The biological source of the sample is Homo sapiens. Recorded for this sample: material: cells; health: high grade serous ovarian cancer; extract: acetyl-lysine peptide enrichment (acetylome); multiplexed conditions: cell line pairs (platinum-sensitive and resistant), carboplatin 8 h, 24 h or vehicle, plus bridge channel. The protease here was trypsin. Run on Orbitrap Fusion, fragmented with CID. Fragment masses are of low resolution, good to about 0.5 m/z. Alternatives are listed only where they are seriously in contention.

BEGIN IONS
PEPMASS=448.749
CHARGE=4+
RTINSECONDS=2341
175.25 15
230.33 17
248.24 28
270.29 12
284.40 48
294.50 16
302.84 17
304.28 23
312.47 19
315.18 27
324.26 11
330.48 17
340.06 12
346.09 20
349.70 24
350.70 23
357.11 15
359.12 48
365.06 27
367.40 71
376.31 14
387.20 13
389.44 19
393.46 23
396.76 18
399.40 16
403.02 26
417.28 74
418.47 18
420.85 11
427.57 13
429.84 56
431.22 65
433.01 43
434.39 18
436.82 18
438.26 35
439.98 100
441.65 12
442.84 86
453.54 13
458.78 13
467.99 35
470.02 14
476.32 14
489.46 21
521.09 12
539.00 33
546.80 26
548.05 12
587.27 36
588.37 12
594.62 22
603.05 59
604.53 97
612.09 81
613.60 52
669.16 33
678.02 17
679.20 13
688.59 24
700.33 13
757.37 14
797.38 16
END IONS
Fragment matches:
m/z 175.25: y1 +R
m/z 304.28: y2 +E
m/z 417.28: y3 +L
m/z 587.27: y4 +K(+42.01)
m/z 700.33: y5 +L
m/z 757.37: y6 +G
m/z 429.84: y7++ +T
m/z 613.60: y10++ +MVH
m/z 678.02: y11++ +E
m/z 367.40: b1 +(+229.16)-H
m/z 438.26: b2 +A
m/z 284.40: b3++ +E
m/z 349.70: b4++ +M
m/z 797.38: b5 +V
m/z 467.99: b6++ +H
m/z 546.80: b8++ +TG
m/z 688.59: b10++ +LK(+42.01)
m/z 418.47: y3 13C
m/z 588.37: y4 13C
Shortlist:
- (+229.16)-HAEMVHTGLK(+42.01)LER (very strong, 99%)
PTMs: a TMT 6/10/11-plex tag on the N-terminus and acetylation on K10; Formula: C75[13C]4H131N22[15N]O22S; Backbone bonds with an ion: 12 of 12; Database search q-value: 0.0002; Protein match: Adenylyl cyclase-associated protein 1 (CAP1, Q01518); Taxon: Homo sapiens; Neutral mass: 1790.967 Da; Stretches of unproven order: none